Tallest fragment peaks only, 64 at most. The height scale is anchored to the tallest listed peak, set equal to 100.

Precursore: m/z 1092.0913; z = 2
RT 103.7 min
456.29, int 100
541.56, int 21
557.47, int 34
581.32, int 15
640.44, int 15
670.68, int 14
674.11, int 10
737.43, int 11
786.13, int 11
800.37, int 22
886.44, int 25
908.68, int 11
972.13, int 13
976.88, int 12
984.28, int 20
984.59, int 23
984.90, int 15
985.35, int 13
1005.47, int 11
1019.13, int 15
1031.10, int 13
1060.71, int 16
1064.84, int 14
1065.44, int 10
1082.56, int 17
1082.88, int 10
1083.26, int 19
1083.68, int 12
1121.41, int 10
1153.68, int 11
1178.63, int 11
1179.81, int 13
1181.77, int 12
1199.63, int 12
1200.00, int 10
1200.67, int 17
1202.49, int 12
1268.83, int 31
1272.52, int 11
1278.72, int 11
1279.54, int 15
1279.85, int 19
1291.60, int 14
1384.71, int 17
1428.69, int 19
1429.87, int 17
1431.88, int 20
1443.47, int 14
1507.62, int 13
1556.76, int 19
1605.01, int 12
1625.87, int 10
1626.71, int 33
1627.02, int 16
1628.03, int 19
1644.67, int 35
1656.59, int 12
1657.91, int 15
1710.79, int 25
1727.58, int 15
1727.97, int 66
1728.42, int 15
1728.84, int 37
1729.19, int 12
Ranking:
1) SVILLTGAC(cam)GQVGQELTPALR, 99%
Modifications: carbamidomethylation on C9; Elemental formula: C94H163N27O30S; Theoretical neutral mass: 2182.1780 Da; Precursor error: -4.6 ppm; Bonds covered: 8 of 20; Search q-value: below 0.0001; Source protein: L-threonine 3-dehydrogenase, mitochondrial (AB1Y20_014055, A0AB34IFW9); Residues: 16-36; Organism: Prymnesium parvum; Residues whose order the peaks leave open: S1-L5, G7-A8, G10-V12, G13-Q14, E15-L16, P18-R21
Fragment ions:
456.29  y4
1727.97  b17
557.47  y5
1626.71  b16
1268.83  y12
1710.79  b17-NH3
984.59  y9
1083.26  prec-H2O 2+
1556.76  y15
1428.69  y13
1082.56  b11-H2O
1429.87  y13 iso1
1384.71  b14
1657.91  y16
1181.77  b12-H2O
1199.63  b12
737.43  b8-H2O

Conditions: Material from Prymnesium parvum was analysed. Conditions of this sample: strain: 12B1; material: lyophilized cell pellet; extract: tryptic peptides (urea/SDS lysate). Enzyme: trypsin. Spectra were acquired by CID fragmentation; the instrument was Orbitrap Fusion. Fragment masses are of low resolution, good to about 0.5 m/z.